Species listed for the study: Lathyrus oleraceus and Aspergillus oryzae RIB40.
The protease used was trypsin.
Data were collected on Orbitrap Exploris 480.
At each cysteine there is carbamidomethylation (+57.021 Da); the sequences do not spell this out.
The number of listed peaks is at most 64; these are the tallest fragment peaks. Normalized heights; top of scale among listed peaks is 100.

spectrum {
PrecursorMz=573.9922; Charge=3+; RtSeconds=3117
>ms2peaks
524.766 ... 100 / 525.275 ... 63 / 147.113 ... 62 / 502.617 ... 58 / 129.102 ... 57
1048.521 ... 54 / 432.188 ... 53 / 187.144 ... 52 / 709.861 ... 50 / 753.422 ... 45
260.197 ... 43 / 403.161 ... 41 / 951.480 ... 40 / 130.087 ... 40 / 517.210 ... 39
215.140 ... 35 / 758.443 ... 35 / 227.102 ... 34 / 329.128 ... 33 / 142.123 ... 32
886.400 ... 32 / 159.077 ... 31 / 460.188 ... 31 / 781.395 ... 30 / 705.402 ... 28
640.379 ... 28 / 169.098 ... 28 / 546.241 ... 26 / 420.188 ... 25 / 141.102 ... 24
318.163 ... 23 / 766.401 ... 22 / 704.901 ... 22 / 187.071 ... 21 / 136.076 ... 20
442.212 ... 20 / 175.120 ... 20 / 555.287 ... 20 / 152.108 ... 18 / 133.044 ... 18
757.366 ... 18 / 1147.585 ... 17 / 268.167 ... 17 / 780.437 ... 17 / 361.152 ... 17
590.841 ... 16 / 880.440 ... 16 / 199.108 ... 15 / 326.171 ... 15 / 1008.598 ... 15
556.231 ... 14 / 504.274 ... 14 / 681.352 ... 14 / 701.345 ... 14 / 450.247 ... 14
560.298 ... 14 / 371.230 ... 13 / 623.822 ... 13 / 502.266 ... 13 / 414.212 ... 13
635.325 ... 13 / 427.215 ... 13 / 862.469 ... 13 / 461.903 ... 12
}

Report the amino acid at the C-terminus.
That is lysine (K).

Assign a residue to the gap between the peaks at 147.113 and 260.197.
The match is leucine or isoleucine (L/I): gap 113.084, residue mass 113.084.

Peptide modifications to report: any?
The answer is no.

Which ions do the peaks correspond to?
147.113 = y1, 260.197 = y2, 758.443 = y7, 1008.598 = y9, 590.841 = y11 2+, 640.379 = y12 2+, 704.901 = y13 2+, 753.422 = y14 2+, 502.617 = y14 3+, 215.140 = b2, 681.352 = b13 2+, 129.102 = y1-H2O, 130.087 = y1-NH3, 187.144 = a2, 326.171 = int. PEV, 705.402 = y13 2+ isotope

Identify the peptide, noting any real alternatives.
LTPEVTAHLGQDVVIK
Conf.: confident